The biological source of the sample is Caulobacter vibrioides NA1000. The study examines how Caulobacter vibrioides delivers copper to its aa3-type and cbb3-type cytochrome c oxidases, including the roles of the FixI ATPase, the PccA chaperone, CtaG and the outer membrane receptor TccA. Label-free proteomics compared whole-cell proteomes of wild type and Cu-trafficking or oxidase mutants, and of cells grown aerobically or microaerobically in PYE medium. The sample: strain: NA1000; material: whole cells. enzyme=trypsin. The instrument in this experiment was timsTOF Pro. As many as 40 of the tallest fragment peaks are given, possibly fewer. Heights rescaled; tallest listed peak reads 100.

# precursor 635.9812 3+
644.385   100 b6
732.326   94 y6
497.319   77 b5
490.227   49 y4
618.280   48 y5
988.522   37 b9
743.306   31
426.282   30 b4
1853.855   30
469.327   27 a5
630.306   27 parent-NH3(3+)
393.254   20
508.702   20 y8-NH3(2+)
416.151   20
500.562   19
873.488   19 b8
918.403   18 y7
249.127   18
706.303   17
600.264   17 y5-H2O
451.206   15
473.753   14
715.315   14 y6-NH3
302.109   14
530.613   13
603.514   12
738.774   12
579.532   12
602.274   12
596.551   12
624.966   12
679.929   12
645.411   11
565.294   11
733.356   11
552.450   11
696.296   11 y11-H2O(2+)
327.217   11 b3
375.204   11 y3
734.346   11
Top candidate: RAVVAFTQDWNQDAER
Est. probability: 0.99
Chemical formula: C82H124N26O27
Share of listed intensity explained: 64%
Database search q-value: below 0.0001
Species: Caulobacter vibrioides
Observed mass: 1904.922 Da
Residues whose order the peaks leave open: R1-V3, T7-Q8, A14-R16